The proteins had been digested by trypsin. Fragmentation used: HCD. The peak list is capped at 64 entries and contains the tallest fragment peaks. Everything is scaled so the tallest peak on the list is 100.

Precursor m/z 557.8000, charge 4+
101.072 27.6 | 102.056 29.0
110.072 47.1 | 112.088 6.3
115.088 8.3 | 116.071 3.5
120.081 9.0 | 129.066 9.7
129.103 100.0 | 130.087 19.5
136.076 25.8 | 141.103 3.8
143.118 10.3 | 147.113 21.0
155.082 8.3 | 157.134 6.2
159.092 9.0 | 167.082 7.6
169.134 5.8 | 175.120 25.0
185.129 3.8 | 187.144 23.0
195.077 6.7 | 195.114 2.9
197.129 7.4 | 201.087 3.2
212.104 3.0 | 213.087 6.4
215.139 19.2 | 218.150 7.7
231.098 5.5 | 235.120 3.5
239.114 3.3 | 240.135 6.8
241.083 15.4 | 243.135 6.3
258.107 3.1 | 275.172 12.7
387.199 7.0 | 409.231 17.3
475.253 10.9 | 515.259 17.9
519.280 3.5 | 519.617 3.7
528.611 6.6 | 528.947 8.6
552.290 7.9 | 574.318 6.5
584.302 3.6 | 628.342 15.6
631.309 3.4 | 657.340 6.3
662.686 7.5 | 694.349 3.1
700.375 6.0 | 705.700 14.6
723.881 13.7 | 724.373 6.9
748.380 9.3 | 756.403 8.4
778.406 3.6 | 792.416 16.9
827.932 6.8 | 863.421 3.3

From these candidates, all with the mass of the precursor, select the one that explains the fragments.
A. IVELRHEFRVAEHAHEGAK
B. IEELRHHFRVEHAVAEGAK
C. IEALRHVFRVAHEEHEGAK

Best fit: B
b and y ion matches: 4 for A, 13 for B and 6 for C.

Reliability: near certain, 99%
Peak annotations:
y1: 147.113
y2: 218.150
y3: 275.172
y5: 475.253
y6: 574.318
y17+++: 662.686
y18+++: 705.700
b2: 243.135
b11++: 723.881
b12++: 792.416
b12+++: 528.611
b13++: 827.932
b13+++: 552.290
y1-H2O: 129.103
y1-NH3: 130.087
a2: 215.139
internal-AEG: 258.107
immonium E: 102.056
immonium H: 110.072
immonium R-NH3: 112.088
immonium F: 120.081
b12+++ isotope: 528.947